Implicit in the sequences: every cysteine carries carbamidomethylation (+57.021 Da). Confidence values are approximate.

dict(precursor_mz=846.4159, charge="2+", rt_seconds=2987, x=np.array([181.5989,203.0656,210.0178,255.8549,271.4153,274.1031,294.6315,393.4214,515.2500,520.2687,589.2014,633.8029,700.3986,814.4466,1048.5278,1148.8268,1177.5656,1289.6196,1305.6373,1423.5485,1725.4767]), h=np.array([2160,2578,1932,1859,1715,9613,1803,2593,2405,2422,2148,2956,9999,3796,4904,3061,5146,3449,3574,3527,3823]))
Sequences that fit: {"SDALQESFNPSQIQK": 0.99}
Modified residues: none; Formula: C72H114N20O27; Calculated mass: 1690.8162 Da; Matched intensity: 56%; Cleavages seen: 7 of 14; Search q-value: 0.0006; Residues the ladder does not order: S1-D2, S7-F8, P10-K15
Peak assignments:
203.0656: b2
274.1031: b3
515.2500: b5
700.3986: y6
814.4466: y7
1048.5278: y9
1177.5656: y10
1305.6373: y11

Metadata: Taxon: Paramecium tetraurelia. Proteolytic enzyme: trypsin. Mass spectrometer: timsTOF Pro 2.